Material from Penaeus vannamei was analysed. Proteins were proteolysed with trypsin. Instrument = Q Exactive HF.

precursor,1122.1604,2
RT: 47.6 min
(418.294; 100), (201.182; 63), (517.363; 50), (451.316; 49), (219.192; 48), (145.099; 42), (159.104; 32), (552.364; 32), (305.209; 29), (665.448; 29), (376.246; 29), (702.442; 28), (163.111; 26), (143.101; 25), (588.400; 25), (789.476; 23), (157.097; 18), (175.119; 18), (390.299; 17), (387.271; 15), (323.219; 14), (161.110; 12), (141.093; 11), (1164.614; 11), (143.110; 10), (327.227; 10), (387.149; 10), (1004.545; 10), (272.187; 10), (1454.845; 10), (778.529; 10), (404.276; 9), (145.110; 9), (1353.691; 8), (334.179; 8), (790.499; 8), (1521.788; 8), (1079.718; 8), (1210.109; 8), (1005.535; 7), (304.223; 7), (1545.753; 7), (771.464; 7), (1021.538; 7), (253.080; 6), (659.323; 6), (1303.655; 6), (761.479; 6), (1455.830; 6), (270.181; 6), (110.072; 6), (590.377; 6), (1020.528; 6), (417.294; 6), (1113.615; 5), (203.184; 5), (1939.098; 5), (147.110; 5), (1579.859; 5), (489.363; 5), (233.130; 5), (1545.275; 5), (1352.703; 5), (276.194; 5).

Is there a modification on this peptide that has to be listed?
Yes, the peptide has an iTRAQ 8-plex tag on the N-terminus and an iTRAQ 8-plex tag on K15.

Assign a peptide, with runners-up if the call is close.
[iTRAQ8plex]-LVANSPYDTSLIITK[iTRAQ8plex]
Probability: 99%

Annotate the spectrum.
305.209 = intact tag, 390.299 = a1, 418.294 = b1, 451.316 = y1, 489.363 = a2, 517.363 = b2, 552.364 = y2, 588.400 = b3, 665.448 = y3, 702.442 = b4, 761.479 = a5, 771.464 = b5-H2O, 778.529 = y4, 789.476 = b5, 1164.614 = b8, 1352.703 = b10, 1454.845 = y10

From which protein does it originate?
15-oxoprostaglandin 13-reductase (C7M84_010563, A0A3R7QLD0), residues 210 to 224.